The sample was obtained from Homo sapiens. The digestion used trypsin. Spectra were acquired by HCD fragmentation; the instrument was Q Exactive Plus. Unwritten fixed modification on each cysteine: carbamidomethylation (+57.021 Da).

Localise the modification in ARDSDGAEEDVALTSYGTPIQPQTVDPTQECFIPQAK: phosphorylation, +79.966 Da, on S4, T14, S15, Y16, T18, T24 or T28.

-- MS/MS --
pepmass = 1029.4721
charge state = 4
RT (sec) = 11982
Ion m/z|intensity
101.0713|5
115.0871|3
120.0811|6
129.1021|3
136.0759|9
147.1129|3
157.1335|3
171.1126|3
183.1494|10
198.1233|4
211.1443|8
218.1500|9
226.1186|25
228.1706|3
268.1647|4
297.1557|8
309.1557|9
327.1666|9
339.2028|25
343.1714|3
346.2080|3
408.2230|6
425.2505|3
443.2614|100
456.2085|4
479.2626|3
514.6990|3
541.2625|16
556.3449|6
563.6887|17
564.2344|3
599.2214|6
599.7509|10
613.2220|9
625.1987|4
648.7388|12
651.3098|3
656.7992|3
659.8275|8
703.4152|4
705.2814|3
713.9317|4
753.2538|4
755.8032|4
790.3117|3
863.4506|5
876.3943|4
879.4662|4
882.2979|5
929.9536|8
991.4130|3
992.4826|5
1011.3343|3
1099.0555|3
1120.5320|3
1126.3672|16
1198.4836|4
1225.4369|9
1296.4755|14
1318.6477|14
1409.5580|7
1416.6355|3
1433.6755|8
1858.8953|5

With the modification at S4, the peptide reads ARDS(+79.97)DGAEEDVALTSYGTPIQPQTVDPTQECFIPQAK. Supporting ion data: b(10)(2+) at 563.6887, b(10) at 1126.3672 and b(12) at 1296.4755. Fit: S4, not T14. It is S4, and not S15, that fits b(10)(2+) at 563.6887, b(10) at 1126.3672 and b(12) at 1296.4755. The assignment to S4 agrees with b(10)(2+) at 563.6887, b(10) at 1126.3672 and b(12) at 1296.4755, while the assignment to Y16 does not.

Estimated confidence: 0.99
Annotated peaks:
101.0713	Q immonium
120.0811	F immonium
129.1021	y(1)-H2O
136.0759	Y immonium
147.1129	y(1)
171.1126	internal VA
183.1494	internal PI-CO
198.1233	internal QP-CO
211.1443	internal PI
218.1500	y(2)
226.1186	internal QP
297.1557	internal PQA
309.1557	internal PQT-H2O
327.1666	internal PQT
339.2028	internal PIQ
343.1714	b(3)
346.2080	y(3)
425.2505	y(4)-H2O
443.2614	y(4)
456.2085	internal PTQE
514.6990	b(10)-H3PO4(2+)
541.2625	internal PQTVD
556.3449	y(5)
563.6887	b(10)(2+)
564.2344	b(11)-H3PO4(2+)
599.7509	b(12)-H3PO4(2+)
613.2220	b(11)(2+)
625.1987	b(5)
648.7388	b(12)(2+)
651.3098	y(11)-NH3(2+)
659.8275	y(11)(2+)
703.4152	y(6)
705.2814	b(13)(2+)
753.2538	b(7)
755.8032	b(14)(2+)
790.3117	b(15)-H2O(2+)
863.4506	y(7)
882.2979	b(8)
929.9536	y(16)(2+)
992.4826	y(8)
1011.3343	b(9)
1099.0555	y(19)(2+)
1126.3672	b(10)
1225.4369	b(11)
1296.4755	b(12)
1318.6477	y(11)
1409.5580	b(13)
1416.6355	y(12)-NH3
1433.6755	y(12)
1858.8953	y(16)